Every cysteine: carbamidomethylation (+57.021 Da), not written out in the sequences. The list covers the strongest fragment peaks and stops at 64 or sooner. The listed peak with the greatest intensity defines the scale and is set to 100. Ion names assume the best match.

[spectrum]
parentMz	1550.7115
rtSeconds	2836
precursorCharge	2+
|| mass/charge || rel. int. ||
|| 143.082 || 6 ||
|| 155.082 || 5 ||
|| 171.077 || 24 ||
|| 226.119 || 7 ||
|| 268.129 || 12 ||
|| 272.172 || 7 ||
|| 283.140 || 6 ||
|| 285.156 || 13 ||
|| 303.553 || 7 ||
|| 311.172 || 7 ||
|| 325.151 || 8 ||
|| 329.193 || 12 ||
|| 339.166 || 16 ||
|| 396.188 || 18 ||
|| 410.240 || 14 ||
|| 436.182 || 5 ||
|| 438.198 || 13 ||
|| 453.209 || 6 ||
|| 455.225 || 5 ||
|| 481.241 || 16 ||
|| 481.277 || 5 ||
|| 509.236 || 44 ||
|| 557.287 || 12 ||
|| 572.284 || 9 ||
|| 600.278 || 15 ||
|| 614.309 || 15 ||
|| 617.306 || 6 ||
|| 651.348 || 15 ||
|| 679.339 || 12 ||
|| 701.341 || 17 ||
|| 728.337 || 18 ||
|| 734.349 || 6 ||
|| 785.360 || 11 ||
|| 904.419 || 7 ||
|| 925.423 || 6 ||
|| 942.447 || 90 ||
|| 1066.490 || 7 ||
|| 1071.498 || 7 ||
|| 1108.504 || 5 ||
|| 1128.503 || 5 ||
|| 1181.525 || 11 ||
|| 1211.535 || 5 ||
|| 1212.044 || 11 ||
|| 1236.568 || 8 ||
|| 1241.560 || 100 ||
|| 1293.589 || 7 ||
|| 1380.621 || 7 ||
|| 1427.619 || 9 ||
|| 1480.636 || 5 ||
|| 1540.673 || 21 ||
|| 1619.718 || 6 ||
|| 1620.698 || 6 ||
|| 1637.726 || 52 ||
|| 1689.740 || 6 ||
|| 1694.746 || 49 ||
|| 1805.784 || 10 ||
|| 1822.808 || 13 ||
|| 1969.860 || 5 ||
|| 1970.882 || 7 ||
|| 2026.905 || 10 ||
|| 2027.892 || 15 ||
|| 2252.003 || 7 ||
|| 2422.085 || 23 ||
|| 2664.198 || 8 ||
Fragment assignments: 272.172 -> y2 +PR; 329.193 -> y3 +G; 557.287 -> y5 +PM; 614.309 -> y6 +G; 701.341 -> y7 +S; 942.447 -> y10 +P(+15.99)GA; 1071.498 -> y11 +E; 1128.503 -> y12 +G; 1241.560 -> y13 +P(+15.99); 1427.619 -> y15 +GE; 1540.673 -> y16 +P(+15.99); 1637.726 -> y17 +P; 1694.746 -> y18 +G; 1822.808 -> y19 +Q; 1969.860 -> y20 +F; 2026.905 -> y21 +G; 2252.003 -> y23 +PQ; 2422.085 -> y25 +P(+15.99)G; 1211.535 -> y25++; 1380.621 -> y29++; 679.339 -> b8; 925.423 -> y10-NH3; 1619.718 -> y17-H2O; 1620.698 -> y17-NH3; 1805.784 -> y19-NH3; 651.348 -> a8; 143.082 -> int. P(+15.99)G-CO; 155.082 -> int. GP; 171.077 -> int. P(+15.99)G; 226.119 -> int. PQ; 268.129 -> int. P(+15.99)GP; 283.140 -> int. GPQ; 325.151 -> int. GPP(+15.99)G; 339.166 -> int. PP(+15.99)GA; 396.188 -> int. P(+15.99)GPQ; 438.198 -> int. P(+15.99)GPP(+15.99)G; 453.209 -> int. P(+15.99)GPQG; 509.236 -> int. P(+15.99)GPP(+15.99)GA; 600.278 -> int. P(+15.99)GPQGF; 1212.044 -> y25++ isotope; 2027.892 -> y21 isotope
Call: GLP(+15.99)GPP(+15.99)GAP(+15.99)GPQGFQGPP(+15.99)GEP(+15.99)GEP(+15.99)GASGPMGPR [0.70]; GLP(+15.99)GP(+15.99)PGAP(+15.99)GPQGFQGPP(+15.99)GEP(+15.99)GEP(+15.99)GASGPMGPR [0.05]; other [0.25]
The site of the modification is ambiguous.
Observed mass: 3099.408 Da

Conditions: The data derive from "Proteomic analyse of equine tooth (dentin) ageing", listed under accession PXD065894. Sample from Equus caballus. Experimental condition: material: dentin. Proteins were proteolysed with trypsin. Note that the instrument was Q Exactive HF.